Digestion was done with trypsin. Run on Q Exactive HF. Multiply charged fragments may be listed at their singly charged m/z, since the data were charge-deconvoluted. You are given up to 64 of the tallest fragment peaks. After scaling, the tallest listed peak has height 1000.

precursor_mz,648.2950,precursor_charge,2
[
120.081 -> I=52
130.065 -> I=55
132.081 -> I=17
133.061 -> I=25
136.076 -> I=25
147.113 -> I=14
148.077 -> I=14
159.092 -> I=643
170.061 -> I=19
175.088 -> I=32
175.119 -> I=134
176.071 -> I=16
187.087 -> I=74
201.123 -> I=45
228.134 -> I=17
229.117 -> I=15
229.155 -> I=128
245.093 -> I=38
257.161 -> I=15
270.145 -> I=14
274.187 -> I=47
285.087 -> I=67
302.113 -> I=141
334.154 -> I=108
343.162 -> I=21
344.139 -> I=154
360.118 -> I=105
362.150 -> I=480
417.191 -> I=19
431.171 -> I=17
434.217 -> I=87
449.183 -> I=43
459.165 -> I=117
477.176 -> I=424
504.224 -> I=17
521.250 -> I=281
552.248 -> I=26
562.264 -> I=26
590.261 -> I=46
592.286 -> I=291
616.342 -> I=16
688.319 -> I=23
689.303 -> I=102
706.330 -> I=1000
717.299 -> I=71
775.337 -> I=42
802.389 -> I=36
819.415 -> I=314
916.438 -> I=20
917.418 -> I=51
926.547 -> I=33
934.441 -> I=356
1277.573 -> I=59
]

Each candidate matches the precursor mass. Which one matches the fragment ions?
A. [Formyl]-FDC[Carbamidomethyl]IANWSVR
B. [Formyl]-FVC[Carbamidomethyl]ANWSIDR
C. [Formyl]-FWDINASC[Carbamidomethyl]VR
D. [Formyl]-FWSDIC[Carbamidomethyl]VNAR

C fits best. The b and y ion matches total 3 for A, 2 for B, 13 for C and 5 for D.

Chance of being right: 0.85
Fragment matches:
706.33: y6
159.09: immonium W
362.15: b2
477.18: b3
934.44: y8
819.42: y7
592.29: y5
521.25: y4
344.14: b2-18
302.11: int. WD
175.12: y1
459.17: b3-18
334.15: a2
689.30: y6-17
434.22: y3
120.08: immonium F
917.42: y8-17
274.19: y2
590.26: b4
201.12: int. DI-28
449.18: a3
775.34: b6
802.39: y7-17
562.26: a4
552.25: y9-17^2
688.32: y6-18
343.16: int. DIN
916.44: y8-18
417.19: y3-17
228.13: int. IN
504.22: y4-17
176.07: b1
229.12: int. DI
257.16: y2-17
148.08: a1